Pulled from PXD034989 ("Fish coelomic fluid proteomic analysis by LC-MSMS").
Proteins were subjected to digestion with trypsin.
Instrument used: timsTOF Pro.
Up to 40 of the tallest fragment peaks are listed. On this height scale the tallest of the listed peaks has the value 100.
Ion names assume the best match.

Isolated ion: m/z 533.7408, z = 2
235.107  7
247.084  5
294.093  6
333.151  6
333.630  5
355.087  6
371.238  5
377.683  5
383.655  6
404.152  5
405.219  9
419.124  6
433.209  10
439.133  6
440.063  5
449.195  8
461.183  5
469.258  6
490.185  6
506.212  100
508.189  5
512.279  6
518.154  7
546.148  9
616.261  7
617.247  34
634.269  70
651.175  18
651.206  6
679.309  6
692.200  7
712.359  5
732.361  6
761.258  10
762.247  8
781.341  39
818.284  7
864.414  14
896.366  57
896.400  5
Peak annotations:
| m/z | ion |
|---|---|
| 449.195 | y4 |
| 506.212 | y5 |
| 634.269 | y6 |
| 781.341 | y7 |
| 896.366 | y8 |
| 433.209 | b4 |
| 617.247 | y6-NH3 |
Peptide matches:
1) GLDFQGGGC[Carbamidomethyl]R (high)
Modified residues: carbamidomethylation on C9 | Theoretical neutral mass: 1065.4662 Da | Explained intensity: 59% | Neutral mass: 1065.467 Da | Residues the ladder does not order: G1-L2, G7-R10